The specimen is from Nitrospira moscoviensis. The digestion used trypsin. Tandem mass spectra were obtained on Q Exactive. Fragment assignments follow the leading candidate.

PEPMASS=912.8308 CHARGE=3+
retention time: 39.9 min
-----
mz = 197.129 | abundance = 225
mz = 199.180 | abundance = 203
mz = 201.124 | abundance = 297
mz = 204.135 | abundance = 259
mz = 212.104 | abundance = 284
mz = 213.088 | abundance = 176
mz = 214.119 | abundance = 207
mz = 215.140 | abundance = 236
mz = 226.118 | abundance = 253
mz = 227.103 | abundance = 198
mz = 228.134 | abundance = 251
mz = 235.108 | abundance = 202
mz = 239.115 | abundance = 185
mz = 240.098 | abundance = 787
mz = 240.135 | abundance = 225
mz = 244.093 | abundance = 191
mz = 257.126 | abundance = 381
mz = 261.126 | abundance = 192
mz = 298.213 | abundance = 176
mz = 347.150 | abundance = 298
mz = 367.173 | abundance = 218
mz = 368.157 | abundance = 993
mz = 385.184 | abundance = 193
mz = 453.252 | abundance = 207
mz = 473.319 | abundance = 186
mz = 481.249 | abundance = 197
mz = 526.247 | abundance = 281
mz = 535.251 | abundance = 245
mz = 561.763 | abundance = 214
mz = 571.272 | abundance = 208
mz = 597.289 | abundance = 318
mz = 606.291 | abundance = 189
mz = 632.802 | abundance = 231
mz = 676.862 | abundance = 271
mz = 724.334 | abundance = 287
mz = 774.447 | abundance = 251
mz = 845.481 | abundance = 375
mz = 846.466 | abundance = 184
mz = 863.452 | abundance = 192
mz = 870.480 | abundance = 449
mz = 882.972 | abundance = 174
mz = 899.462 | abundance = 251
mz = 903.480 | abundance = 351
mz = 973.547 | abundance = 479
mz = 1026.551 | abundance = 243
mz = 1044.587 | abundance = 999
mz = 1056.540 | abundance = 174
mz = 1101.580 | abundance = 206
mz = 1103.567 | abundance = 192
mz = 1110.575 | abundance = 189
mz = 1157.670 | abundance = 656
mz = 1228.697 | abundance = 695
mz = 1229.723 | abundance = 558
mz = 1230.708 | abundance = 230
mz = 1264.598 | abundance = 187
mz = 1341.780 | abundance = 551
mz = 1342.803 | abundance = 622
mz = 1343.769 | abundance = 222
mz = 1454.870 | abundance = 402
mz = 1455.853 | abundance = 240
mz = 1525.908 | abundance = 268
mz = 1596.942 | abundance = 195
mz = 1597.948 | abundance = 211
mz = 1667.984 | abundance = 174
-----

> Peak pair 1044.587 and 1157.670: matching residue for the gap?
The peaks are 113.083 apart, matching leucine or isoleucine (L/I) with residue mass 113.084.

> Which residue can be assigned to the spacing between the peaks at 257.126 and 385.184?
The residue mass of glutamine (Q) is 128.059, which matches the gap of 128.058.

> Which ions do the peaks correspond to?
* 473.32 = y4
* 774.45 = y7 +TAE
* 845.48 = y8 +A
* 973.55 = y9 +Q
* 1044.59 = y10 +A
* 1157.67 = y11 +I
* 1228.70 = y12 +A
* 1341.78 = y13 +L
* 1454.87 = y14 +I
* 1525.91 = y15 +A
* 1596.94 = y16 +A
* 1667.98 = y17 +A
* 257.13 = b2 +QQ
* 385.18 = b3 +Q
* 239.12 = b2-H2O
* 240.10 = b2-NH3
* 367.17 = b3-H2O
* 368.16 = b3-NH3
* 481.25 = b4-NH3
* 724.33 = b6-NH3
* 1264.60 = b13-H2O
* 214.12 = int. AAA
* 228.13 = int. IN
* 244.09 = int. NE
* 298.21 = int. AIL
* 1597.95 = y16 13C

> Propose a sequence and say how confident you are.
QQQINEAEGAAAAILAIAQATAEGLRK
Conf.: 99%

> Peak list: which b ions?
b2 and b3.

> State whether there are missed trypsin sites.
missed=1; after R26.

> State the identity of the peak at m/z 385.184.
Assignment for m/z 385.184: b3, i.e. the first 3 residues (QQQ), charge 1+.